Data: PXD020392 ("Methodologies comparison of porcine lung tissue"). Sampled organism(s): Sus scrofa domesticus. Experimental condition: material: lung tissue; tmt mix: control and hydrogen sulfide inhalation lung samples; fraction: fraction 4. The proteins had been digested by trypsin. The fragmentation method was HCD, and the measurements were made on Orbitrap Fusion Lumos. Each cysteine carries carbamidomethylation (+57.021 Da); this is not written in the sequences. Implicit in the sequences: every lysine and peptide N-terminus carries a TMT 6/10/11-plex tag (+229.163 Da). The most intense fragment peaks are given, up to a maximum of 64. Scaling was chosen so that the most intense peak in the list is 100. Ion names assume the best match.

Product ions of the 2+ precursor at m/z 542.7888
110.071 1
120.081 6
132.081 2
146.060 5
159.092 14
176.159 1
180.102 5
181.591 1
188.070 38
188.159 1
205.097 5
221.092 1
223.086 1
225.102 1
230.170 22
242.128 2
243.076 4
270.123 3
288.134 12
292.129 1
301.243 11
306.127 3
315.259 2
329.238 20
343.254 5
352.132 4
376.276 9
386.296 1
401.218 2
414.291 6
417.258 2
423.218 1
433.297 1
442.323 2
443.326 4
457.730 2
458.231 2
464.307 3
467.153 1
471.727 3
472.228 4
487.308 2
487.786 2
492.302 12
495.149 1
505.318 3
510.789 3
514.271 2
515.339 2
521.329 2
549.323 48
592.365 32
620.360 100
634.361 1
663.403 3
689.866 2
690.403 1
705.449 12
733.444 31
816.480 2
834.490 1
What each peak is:
205.097 y1 +W
352.132 y2 +M[Oxidation]
329.238 b1 +V
492.302 b2 +Y
549.323 b3 +G
620.360 b4 +A
733.444 b5 +L
288.134 y2-CH4SO
401.218 y3-CH4SO
816.480 b6-CH4SO
301.243 a1
464.307 a2
521.329 a3
592.365 a4
705.449 a5
510.789 precursor-CH4SO++
221.092 internal-YG
292.129 internal-YGA
159.092 immonium W
230.170 cleaved tag
Matches:
- VYGALM[Oxidation]W	0.99
Modifications: oxidation on M6
Formula: C49[13C]4H78N9[15N]O12S
Calculated mass: 1083.5626 Da
Backbone bonds with an ion: 6 of 6
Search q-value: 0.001